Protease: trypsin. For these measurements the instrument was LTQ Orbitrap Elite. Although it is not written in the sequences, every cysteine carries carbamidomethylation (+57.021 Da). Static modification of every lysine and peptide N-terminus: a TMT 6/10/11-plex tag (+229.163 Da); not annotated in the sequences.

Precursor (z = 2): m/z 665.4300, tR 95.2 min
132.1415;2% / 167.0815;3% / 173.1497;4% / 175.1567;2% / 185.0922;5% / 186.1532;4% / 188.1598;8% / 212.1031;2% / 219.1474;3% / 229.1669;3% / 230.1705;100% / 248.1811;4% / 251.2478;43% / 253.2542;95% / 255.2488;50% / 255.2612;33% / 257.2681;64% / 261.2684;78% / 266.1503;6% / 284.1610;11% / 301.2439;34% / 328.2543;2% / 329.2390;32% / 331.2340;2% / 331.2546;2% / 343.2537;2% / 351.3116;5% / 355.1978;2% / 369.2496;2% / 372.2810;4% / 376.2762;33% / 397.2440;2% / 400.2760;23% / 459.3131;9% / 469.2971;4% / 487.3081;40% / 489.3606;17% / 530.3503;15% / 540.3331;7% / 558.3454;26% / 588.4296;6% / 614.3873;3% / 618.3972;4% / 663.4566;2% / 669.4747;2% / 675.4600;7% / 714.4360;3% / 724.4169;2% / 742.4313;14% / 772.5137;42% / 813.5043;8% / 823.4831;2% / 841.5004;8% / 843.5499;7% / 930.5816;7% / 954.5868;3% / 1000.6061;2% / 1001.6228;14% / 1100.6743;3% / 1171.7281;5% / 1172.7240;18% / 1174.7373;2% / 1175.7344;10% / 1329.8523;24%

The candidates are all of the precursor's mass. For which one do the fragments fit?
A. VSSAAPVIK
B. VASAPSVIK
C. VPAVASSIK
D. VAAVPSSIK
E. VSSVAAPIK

Candidate B, VASAPSVIK. b and y ion matches: 8 for A, 15 for B, 6 for C, 8 for D and 6 for E.

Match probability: 0.99
Fragment annotation:
mz,ion
376.2762,y1+
489.3606,y2+
588.4296,y3+
675.4600,y4+
772.5137,y5+
843.5499,y6+
930.5816,y7+
1001.6228,y8+
329.2390,b1+
400.2760,b2+
487.3081,b3+
558.3454,b4+
742.4313,b6+
841.5004,b7+
954.5868,b8+
469.2971,b3-H2O+
540.3331,b4-H2O+
724.4169,b6-H2O+
823.4831,b7-H2O+
301.2439,a1+
372.2810,a2+
459.3131,a3+
530.3503,a4+
714.4360,a6+
813.5043,a7+
1329.8523,prec+
266.1503,internal PSV-H2O
284.1610,internal PSV
355.1978,internal APSV
397.2440,internal PSVI
230.1705,whole tag